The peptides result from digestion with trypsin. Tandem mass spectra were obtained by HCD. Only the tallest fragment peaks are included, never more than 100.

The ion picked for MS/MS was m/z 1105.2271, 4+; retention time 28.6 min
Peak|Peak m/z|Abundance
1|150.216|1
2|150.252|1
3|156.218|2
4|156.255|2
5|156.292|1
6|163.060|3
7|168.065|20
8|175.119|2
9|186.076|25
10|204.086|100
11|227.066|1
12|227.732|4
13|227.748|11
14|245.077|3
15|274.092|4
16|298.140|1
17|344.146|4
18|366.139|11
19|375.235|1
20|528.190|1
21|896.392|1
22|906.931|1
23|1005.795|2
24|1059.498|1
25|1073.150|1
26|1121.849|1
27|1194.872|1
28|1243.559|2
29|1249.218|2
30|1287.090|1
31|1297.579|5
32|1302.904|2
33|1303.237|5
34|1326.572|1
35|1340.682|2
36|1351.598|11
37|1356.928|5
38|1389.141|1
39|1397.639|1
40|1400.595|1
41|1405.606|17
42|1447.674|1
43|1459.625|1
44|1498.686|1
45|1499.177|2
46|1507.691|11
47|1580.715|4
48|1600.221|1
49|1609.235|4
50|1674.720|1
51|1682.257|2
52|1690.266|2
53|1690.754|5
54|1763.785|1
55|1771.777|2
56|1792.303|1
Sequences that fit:
* EDVVFTC[+57.0215]QVEHDSQPAITEN[+1606.5867]HTVR, probability 90%
Elemental formula: C180H285N39O87S
Measured neutral mass: 4416.879 Da
Residues whose order the peaks leave open: E1-D2, V4-D12, S13-Q14, A16-H21, T22-V23
Annotated peaks: oxonium HexNAc 204.086; oxonium HexNAc-H2O 186.076; oxonium HexNAc-2H2O 168.065; oxonium HexHexNAc 366.139; Y1++ 1507.691; Y3++ 13C 1690.754; Y2++ 1609.235; Y1+Fuc++ 1580.715; b3+ 344.146; b2+ 245.077; Y2+Fuc++ 1682.257; y1+ 175.119; b15+ 1771.777; Y3++ 1690.266; Y2+++ 1073.150; b14+ 1674.720; b12+ 1459.625; oxonium Hex2HexNAc 528.190; Y2+Fuc+++ 1121.849; b11-H2O+ 1326.572; y3+ 375.235; b2-H2O+ 227.066